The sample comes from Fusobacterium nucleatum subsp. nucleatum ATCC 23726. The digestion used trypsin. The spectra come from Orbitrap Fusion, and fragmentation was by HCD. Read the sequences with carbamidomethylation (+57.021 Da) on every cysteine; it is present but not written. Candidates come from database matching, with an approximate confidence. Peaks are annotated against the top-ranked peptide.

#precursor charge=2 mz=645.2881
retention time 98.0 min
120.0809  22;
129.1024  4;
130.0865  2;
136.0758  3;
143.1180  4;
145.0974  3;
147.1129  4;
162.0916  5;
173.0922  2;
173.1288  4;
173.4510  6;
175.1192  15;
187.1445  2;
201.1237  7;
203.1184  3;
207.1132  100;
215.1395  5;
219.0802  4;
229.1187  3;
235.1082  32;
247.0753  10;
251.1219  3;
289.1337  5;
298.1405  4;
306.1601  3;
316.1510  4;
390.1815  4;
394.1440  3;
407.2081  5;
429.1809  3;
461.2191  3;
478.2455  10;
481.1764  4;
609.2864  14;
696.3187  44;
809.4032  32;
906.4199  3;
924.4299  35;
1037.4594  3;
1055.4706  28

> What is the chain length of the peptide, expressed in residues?
Length: 11 residues.

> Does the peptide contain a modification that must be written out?
Nope.

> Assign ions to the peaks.
m/z 175.1192: y1
m/z 306.1601: y2
m/z 407.2081: y3
m/z 478.2455: y4
m/z 609.2864: y5
m/z 696.3187: y6
m/z 809.4032: y7
m/z 924.4299: y8
m/z 1055.4706: y9
m/z 235.1082: b2
m/z 481.1764: b4
m/z 289.1337: y2-NH3
m/z 390.1815: y3-NH3
m/z 461.2191: y4-NH3
m/z 906.4199: y8-H2O
m/z 1037.4594: y9-H2O
m/z 207.1132: a2
m/z 145.0974: internal-AT-CO
m/z 173.0922: internal-AT
m/z 173.1288: internal-LS-CO
m/z 201.1237: internal-LS
m/z 219.0802: internal-SM
m/z 229.1187: internal-DL
m/z 247.0753: internal-MD
m/z 298.1405: internal-DLS-H2O
m/z 316.1510: internal-DLS
m/z 394.1440: internal-FMD
m/z 120.0809: imm. F

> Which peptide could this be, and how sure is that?
- SFMDLSMATMR, probability 99%

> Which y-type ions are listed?
y1, y2, y3, y4, y5, y6, y7, y8 and y9.

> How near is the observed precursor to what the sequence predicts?
m/z calculated: 645.2880. Resulting error: +0.2 ppm.

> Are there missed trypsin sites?
None.